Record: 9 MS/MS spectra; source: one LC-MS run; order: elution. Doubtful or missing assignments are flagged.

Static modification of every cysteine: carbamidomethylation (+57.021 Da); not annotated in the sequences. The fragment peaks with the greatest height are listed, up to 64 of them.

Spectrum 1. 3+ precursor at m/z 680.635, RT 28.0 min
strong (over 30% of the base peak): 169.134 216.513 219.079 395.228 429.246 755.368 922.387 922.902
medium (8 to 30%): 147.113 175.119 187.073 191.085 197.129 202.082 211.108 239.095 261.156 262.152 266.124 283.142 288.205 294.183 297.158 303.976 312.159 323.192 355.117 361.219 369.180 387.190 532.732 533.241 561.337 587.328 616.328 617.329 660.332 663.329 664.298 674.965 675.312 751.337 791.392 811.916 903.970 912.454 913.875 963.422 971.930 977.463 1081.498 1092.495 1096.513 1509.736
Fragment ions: 175.119 y1, 262.152 y2, 361.219 y3, 561.337 y5, 791.392 y7, 977.463 y9, 1092.495 y10, 922.387 y16²⁺, 971.930 y17²⁺, 197.129 b2, 312.159 b3, 387.190 y7-H2O²⁺, 913.875 y16-NH3²⁺, 963.422 y17-NH3²⁺, 169.134 a2, 674.965 p-NH3³⁺
Match: PVDENHQQDGEDDSLVSR 99%
Elemental formula: C81H126N26O36 | Intensity explained: 28% | Stretches of unproven order: E4-Q8, G10-E11, S14-L15

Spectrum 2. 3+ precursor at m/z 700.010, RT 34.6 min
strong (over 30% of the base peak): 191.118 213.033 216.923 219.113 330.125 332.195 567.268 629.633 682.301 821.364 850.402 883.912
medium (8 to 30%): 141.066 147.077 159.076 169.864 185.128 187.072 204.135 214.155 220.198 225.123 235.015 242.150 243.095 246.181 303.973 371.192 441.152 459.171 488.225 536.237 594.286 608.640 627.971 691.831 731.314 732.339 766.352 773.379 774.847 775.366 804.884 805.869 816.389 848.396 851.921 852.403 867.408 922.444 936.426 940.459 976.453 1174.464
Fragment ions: 147.077 y1, 691.831 y12²⁺, 804.884 y14²⁺, 848.396 y15²⁺, 940.459 y17²⁺, 219.113 b2, 332.195 b3, 883.912 b16²⁺, 191.118 a2
Match: AFLASPEHM[+15.9949]NRPINGN[+0.9840]GKQ 65% or AFLASPEHM[+15.9949]NRPIN[+0.9840]GNGKQ 10%
Too few site-determining ions to place the modification firmly.

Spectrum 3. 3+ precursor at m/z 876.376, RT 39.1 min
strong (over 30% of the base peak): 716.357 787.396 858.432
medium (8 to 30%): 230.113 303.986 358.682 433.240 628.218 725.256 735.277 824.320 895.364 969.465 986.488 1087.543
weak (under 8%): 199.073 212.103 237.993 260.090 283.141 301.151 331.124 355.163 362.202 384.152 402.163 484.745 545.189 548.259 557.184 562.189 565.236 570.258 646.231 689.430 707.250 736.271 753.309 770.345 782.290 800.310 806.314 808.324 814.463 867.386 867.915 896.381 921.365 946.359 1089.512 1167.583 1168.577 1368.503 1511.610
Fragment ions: 362.202 y4, 433.240 y5, 548.259 y6, 716.357 y8, 358.682 y8²⁺, 787.396 y9, 858.432 y10, 986.488 y11, 1087.543 y12, 331.124 b4, 402.163 b5, 562.189 b6, 725.256 b7, 824.320 b8, 895.364 b9, 1368.503 b14, 301.151 y7-H2O²⁺, 969.465 y11-NH3, 484.745 y11-H2O²⁺, 384.152 b5-H2O, 707.250 b7-H2O, 806.314 b8-H2O, 212.103 int TQ-H2O, 230.113 int TQ, 260.090 int SGD, 355.163 int APAD
Match: ASGDACYVAGDDADTATQAAPADASGAK 99%
Elemental formula: C105H163N31O46S | Intensity explained: 73% | Stretches of unproven order: A1-D4, G10-D14, T15-A16, P21-A22, S25-K28

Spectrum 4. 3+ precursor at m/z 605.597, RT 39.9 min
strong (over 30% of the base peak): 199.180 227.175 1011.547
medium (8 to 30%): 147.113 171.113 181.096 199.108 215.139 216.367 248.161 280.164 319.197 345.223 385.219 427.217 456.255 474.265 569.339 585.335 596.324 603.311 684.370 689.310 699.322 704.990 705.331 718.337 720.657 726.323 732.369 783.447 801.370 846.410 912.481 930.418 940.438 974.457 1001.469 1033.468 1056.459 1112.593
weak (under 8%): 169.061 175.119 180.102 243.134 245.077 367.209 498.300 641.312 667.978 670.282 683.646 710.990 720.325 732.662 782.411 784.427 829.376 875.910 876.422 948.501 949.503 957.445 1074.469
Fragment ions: 175.119 y1, 345.223 y3, 474.265 y4, 603.311 y5, 718.337 y6, 456.255 y4-H2O, 829.376 y7-H2O, 705.331 b6-H2O
Match: EHLLDDEDEDEEAVR as its M+1 isotope 90%
Elemental formula: C73H112N20O34 | Intensity explained: 9% | Stretches of unproven order: E1-E9, A13-V14

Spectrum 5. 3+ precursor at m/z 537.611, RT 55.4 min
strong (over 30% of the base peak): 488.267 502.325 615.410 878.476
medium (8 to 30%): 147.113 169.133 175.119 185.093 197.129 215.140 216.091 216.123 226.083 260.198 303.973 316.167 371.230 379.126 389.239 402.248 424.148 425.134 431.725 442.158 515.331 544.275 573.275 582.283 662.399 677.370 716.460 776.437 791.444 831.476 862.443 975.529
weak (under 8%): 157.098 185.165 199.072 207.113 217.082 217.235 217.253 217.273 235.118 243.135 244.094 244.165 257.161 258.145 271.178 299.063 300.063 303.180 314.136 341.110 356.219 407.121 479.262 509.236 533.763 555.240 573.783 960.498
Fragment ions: 147.113 y1, 544.275 y5, 533.763 y9²⁺, 582.283 y10²⁺, 257.161 y2-H2O, 258.145 y2-NH3, 573.275 y10-H2O²⁺, 316.167 b3-H2O, 207.113 a2
Match: FSVLPHTFHPGDQK as its M+1 isotope 65%

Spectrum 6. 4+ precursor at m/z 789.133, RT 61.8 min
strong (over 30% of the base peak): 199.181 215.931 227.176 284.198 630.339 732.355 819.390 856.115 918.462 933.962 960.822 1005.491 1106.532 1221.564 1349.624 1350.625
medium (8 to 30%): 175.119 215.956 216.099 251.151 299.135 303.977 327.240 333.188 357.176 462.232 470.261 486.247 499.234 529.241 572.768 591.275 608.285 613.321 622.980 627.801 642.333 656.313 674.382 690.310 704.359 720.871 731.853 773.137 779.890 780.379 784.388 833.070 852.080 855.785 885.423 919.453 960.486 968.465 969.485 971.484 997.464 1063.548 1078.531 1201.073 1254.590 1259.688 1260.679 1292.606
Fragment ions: 175.119 y1, 690.310 y6, 971.484 y9, 486.247 y9²⁺, 1254.590 y12, 627.801 y12²⁺, 885.423 y17²⁺, 933.962 y18²⁺, 622.980 y18³⁺, 969.485 y19²⁺, 1078.531 y21²⁺, 833.070 y24³⁺, 852.080 y25³⁺, 251.151 b2, 656.313 b6, 997.464 b9, 499.234 b9²⁺, 572.768 b10²⁺, 608.285 b11²⁺, 779.890 y15-NH3²⁺, 960.486 y19-H2O²⁺, 1350.625 y26-NH3²⁺, 780.379 b15-H2O²⁺, 784.388 p-H2O⁴⁺, 613.321 int PGHALH
Match: LHGQYGPPM[+15.9949]FAAPGHALHPGEPALGEAEER as its M+1 isotope 65% or LHGQYGP[+15.9949]PMFAAPGHALHPGEPALGEAEER as its M+1 isotope 15% or LHGQYGPP[+15.9949]MFAAPGHALHPGEPALGEAEER as its M+1 isotope 15%
Too few site-determining ions to place the modification firmly.

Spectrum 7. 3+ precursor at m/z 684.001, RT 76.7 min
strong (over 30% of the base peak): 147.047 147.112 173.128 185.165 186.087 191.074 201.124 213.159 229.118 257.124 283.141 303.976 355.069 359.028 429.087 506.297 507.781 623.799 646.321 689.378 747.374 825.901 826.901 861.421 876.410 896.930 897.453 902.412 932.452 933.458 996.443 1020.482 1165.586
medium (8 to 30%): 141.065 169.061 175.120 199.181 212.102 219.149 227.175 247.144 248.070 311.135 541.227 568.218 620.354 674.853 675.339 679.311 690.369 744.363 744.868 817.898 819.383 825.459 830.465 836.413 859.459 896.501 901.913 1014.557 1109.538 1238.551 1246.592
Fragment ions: 147.112 y1, 836.413 y7, 996.443 y8, 1109.538 y9, 1246.592 y10, 623.799 y10²⁺, 744.363 y12²⁺, 825.901 y13²⁺, 861.421 y14²⁺, 896.930 y15²⁺, 932.452 y16²⁺, 186.087 b2, 257.124 b3, 675.339 b7, 902.412 b16²⁺, 819.383 y7-NH3, 679.311 y11-NH3²⁺, 169.061 b2-NH3, 311.135 b4-NH3, 744.868 y12²⁺ M+1
Match: ANAAAYLQHLCFENEAVK as its M+1 isotope 99%
Elemental formula: C90H137N25O28S | Intensity explained: 34% | Stretches of unproven order: A1-N2, F12-A16

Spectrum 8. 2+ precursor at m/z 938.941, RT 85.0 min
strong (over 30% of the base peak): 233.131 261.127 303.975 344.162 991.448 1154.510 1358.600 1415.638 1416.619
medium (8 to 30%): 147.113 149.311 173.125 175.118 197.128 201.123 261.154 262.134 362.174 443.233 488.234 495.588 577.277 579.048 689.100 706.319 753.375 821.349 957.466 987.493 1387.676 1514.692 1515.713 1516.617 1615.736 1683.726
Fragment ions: 147.113 y1, 262.134 y2, 577.277 y5, 706.319 y6, 821.349 y7, 991.448 y9, 1154.510 y10, 1358.600 y12, 1415.638 y13, 1514.692 y14, 1615.736 y15, 261.127 b2, 362.174 b3, 197.128 b2-CH4SO, 344.162 b3-H2O, 443.233 b4-H2O, 233.131 a2, 173.125 int TV-CO, 201.123 int TV
Match: M[+15.9949]LTVGGFYGLDESDLDK as its M+1 isotope 99%
Elemental formula: C82H126N18O30S | Intensity explained: 66% | Stretches of unproven order: M1-L2, G6-F7, G9-L10, S13-L15

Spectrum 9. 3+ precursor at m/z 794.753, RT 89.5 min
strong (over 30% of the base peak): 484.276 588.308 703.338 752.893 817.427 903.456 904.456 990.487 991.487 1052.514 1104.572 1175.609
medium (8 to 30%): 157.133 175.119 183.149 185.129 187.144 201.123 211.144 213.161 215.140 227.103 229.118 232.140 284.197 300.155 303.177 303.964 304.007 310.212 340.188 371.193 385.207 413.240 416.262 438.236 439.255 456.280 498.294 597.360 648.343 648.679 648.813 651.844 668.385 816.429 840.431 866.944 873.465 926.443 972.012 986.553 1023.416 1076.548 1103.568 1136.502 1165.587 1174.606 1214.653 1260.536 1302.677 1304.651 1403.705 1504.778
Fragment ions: 873.465 y7, 986.553 y8, 1214.653 y10, 926.443 b8, 648.813 b11²⁺, 866.944 b15-NH3²⁺
Match: VM[+15.9949]DTHLVNIQEVILQENLEK as its M+1 isotope 45%

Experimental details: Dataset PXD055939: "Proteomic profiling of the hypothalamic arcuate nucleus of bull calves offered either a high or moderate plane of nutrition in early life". Species sampled: Bos taurus. Experimental condition: material: hypothalamic arcuate nucleus. The proteins were cleaved with trypsin. Data were collected with HCD fragmentation on Q Exactive HF.